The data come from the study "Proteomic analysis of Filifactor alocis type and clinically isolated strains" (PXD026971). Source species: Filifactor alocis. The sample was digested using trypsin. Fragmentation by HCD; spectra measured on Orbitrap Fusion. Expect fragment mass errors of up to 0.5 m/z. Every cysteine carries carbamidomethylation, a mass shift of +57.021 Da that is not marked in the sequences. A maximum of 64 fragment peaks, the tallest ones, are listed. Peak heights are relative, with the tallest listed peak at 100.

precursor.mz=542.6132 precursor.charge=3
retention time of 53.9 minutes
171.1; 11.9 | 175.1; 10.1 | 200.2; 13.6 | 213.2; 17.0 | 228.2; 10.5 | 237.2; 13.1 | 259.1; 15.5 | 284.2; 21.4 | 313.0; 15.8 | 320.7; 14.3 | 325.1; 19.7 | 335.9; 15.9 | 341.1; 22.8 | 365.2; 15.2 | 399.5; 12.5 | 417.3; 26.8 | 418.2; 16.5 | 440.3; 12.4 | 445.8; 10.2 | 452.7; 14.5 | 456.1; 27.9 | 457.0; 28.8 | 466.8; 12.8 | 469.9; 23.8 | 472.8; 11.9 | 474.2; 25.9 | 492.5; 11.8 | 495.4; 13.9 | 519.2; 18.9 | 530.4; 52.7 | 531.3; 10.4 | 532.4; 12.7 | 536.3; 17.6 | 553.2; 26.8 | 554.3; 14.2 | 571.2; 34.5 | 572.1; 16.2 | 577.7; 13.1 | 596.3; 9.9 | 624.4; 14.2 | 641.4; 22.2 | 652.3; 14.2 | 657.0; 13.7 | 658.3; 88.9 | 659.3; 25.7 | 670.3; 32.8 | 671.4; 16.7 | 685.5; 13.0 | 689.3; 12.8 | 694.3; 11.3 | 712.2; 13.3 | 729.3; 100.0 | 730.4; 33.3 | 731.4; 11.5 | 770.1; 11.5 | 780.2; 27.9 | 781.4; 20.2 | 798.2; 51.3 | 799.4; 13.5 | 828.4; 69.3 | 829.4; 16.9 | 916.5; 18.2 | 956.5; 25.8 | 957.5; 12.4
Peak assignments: {"y1": 175.1, "b3-H2O": 341.1, "y3": 417.3, "b4-H2O": 456.1, "b4": 474.2, "y4": 530.4, "y4 isotope": 531.3, "b5": 571.2, "b5 isotope": 572.1, "y5": 658.3, "y5 isotope": 659.3, "b6": 670.3, "b6 isotope": 671.4, "y6": 729.3, "y6 isotope": 730.4, "b7": 798.2, "b7 isotope": 799.4, "y7": 828.4, "y7 isotope": 829.4, "y8": 956.5, "y8 isotope": 957.5}
Candidate: QTEDPVQVAQLNQR
How sure: 99%
Competing matches: none in contention
Modifications: none | Precursor mass error: +0.5 ppm | Bond coverage: 9 of 13 | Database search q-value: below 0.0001 | Organism: Filifactor alocis